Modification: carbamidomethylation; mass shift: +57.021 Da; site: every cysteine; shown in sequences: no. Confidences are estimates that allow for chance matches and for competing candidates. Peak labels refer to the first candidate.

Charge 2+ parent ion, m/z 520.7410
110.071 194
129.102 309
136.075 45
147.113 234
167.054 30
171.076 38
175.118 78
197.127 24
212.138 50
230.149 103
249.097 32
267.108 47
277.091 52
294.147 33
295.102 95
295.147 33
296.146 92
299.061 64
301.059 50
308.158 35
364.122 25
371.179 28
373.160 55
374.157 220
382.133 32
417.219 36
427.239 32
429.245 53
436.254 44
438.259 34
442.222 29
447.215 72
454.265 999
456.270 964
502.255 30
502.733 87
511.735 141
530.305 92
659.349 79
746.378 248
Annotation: 175.118 = y1, 417.219 = y3, 530.305 = y4, 659.349 = y5, 746.378 = y6, 442.222 = y7++, 295.102 = b2, 382.133 = b3, 277.091 = b2-H2O, 364.122 = b3-H2O, 267.108 = a2, 511.735 = precursor-H2O++, 110.071 = imm(H)
Top candidate: (fo)-EHSELQNR
Probability: 75%
Competing matches: none found
Observed mass: 1039.467 Da

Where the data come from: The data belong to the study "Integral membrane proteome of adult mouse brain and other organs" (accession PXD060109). This sample is of Mus musculus origin. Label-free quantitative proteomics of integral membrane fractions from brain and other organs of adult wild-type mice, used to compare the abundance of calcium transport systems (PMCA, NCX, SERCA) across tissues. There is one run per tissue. Conditions of this sample: genotype: wild type; material: skeletal muscle; extract: integral membrane fraction (carbonate-extracted); time: adult. Proteolysis was carried out with trypsin.